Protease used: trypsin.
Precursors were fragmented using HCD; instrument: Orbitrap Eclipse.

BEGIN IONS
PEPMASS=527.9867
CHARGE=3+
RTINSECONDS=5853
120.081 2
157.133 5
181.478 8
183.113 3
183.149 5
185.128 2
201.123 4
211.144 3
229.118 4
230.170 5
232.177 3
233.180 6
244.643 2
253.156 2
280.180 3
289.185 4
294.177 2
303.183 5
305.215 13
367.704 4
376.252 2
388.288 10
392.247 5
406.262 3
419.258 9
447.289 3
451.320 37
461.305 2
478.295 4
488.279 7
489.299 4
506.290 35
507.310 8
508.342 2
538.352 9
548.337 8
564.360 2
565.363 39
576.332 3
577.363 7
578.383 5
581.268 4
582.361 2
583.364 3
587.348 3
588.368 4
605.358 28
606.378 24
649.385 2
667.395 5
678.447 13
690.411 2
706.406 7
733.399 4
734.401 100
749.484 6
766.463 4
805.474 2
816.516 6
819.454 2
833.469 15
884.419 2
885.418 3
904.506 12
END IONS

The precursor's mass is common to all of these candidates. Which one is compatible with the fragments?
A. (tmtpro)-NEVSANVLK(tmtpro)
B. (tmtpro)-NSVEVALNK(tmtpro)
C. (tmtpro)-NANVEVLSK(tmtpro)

Selected: B, (tmtpro)-NSVEVALNK(tmtpro). Matched b and y ions per candidate: 4 for A, 11 for B and 4 for C.

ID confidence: 99%
Peak assignments: 451.320 [y1], 565.363 [y2], 678.447 [y3], 749.484 [y4], 489.299 [y6 2+], 419.258 [b1], 506.290 [b2], 605.358 [b3], 734.401 [b4], 833.469 [b5], 904.506 [b6], 548.337 [y2-NH3], 488.279 [b2-H2O], 587.348 [b3-H2O], 478.295 [a2], 577.363 [a3], 706.406 [a4], 805.474 [a5], 157.133 [internal AL-CO], 185.128 [internal AL], 201.123 [internal VE-CO], 229.118 [internal VE], 305.215 [intact tag]
Looks chimeric with: (tmtpro)-TTVPIVESK(tmtpro) (3+, m/z 528.00): 507.310 [b2], 538.352 [y2], 606.378 [b3], 667.395 [y3], 766.463 [y4], 816.516 [b5]